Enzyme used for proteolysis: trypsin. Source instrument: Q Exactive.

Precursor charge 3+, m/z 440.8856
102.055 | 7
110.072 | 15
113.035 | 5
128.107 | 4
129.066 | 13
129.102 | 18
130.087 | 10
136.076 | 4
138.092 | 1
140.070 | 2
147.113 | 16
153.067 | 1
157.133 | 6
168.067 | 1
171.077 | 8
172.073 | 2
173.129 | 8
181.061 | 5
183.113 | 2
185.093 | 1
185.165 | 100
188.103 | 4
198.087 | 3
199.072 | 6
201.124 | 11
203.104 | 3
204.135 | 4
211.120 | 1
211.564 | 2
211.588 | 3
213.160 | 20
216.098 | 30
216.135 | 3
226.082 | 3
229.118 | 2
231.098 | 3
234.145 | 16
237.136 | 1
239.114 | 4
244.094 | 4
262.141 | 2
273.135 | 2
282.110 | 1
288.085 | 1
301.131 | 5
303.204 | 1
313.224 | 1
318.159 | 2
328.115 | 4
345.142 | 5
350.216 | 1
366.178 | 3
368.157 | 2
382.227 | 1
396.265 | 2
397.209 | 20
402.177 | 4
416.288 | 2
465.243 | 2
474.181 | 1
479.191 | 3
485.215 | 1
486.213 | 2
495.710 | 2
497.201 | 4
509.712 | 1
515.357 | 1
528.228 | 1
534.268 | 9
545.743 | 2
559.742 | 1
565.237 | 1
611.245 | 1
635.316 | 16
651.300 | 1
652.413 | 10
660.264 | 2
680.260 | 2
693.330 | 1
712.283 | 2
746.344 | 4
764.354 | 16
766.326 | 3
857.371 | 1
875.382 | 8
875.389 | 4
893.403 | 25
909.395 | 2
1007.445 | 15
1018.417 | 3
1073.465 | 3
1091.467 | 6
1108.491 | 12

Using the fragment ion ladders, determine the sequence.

Neutral precursor mass: 1319.635 Da, from m/z 440.8856 at charge 3+.

The y ladder begins at 19.018 (water plus a proton) and is read from the C-terminus:
y1 147.113: +128.095 = K
y2 234.145: +87.032 = S
y3 397.209: +163.064 = Y
y4 534.268: +137.059 = H
y5 635.316: +101.048 = T
y6 764.354: +129.038 = E
y7 893.403: +129.049 = E
y8 1007.445: +114.042 = N
y9 1108.491: +101.046 = T
Spacing between the final y ion and MH+: 212.15 = possibly L/I + V

That gives <gap 212.15>TNEETHYSK; these steps do not settle the rest.

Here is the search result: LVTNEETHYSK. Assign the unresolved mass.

Gap 212.15 -> LV (212.152)
Total: 1319.636 Da calculated, 1319.635 Da from the precursor.

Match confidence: 0.99
Annotation: {"102.055": "E immonium", "110.072": "H immonium", "129.102": "y1-H2O", "130.087": "y1-NH3", "136.076": "Y immonium", "147.113": "y1", "173.129": "internal VT-CO", "183.113": "internal VT-H2O", "185.165": "a2", "188.103": "internal TN-CO", "198.087": "internal TN-H2O", "201.124": "internal VT", "203.104": "internal ET-CO", "211.120": "internal TH-CO", "213.160": "b2", "216.098": "internal TN", "216.135": "y2-H2O", "226.082": "internal NE-H2O", "231.098": "internal ET", "234.145": "y2", "239.114": "internal TH", "244.094": "internal NE", "273.135": "internal HY-CO", "301.131": "internal HY", "318.159": "y5²⁺", "345.142": "internal TNE", "368.157": "internal ETH", "397.209": "y3", "402.177": "internal THY", "474.181": "internal TNEE", "495.710": "y8-NH3²⁺", "497.201": "internal EETH", "534.268": "y4", "545.743": "y9-H2O²⁺", "635.316": "y5", "746.344": "y6-H2O", "764.354": "y6", "875.389": "y7-H2O", "893.403": "y7", "1007.445": "y8", "1091.467": "y9-NH3", "1108.491": "y9"}